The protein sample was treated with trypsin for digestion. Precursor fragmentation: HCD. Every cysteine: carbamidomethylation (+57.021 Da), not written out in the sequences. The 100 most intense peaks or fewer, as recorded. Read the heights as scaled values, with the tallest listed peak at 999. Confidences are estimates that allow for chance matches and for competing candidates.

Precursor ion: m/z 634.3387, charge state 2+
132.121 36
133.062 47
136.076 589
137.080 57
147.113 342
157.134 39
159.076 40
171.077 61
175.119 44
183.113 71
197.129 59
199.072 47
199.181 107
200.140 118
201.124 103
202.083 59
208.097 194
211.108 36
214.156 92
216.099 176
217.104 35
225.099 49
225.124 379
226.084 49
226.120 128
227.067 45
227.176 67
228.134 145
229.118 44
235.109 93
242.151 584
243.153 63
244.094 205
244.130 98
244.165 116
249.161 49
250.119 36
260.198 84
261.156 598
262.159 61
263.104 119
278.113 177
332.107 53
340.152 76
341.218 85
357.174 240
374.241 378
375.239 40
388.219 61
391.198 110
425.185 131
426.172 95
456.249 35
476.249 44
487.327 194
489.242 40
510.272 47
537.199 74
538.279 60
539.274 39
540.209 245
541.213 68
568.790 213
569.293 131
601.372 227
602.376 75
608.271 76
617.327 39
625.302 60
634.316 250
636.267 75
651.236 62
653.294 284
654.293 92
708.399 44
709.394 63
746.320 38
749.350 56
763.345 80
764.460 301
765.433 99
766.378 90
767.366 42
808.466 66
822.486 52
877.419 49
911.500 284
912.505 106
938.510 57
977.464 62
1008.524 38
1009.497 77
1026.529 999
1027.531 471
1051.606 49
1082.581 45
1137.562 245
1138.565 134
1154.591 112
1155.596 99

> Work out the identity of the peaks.
147.113 y(1) +K
261.156 y(2) +N
374.241 y(3) +L
487.327 y(4) +L
601.372 y(5) +N
911.500 y(7) +FY
1026.529 y(8) +D
1154.591 y(9) +Q
242.151 b(2) +LQ
357.174 b(3) +D
244.130 y(2)-NH3
1008.524 y(8)-H2O
1009.497 y(8)-NH3
1137.562 y(9)-NH3
568.790 y(9)-H2O++
225.124 b(2)-NH3
340.152 b(3)-NH3
763.345 b(6)-H2O
877.419 b(7)-NH3
214.156 a(2)
199.181 int. LL-CO
200.140 int. NL-CO
216.099 int. QD-CO
227.176 int. LL
228.134 int. NL
235.109 int. DF-CO
244.094 int. QD
250.119 int. YN-CO
263.104 int. DF
278.113 int. YN
341.218 int. NLL
391.198 int. YNL
425.185 int. FYN
540.209 int. DFYN
136.076 immonium Y
137.080 immonium Y M+1
217.104 int. QD-CO M+1
243.153 b(2) M+1
262.159 y(2) M+1
541.213 int. DFYN M+1
569.293 y(9)-H2O++ M+1
602.376 y(5) M+1
912.505 y(7) M+1
1027.531 y(8) M+1
1138.565 y(9)-NH3 M+1
1155.596 y(9) M+1

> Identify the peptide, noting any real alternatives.
* LQDFYNLLNK	firm, 99%

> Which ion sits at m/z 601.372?
At m/z 601.372 the ion is y(5), which denotes the last 5 residues (NLLNK), charge 1+.

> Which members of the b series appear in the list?
b2 and b3.

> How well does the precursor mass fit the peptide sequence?
The deviation from the calculated m/z of 634.3377 is +1.6 ppm.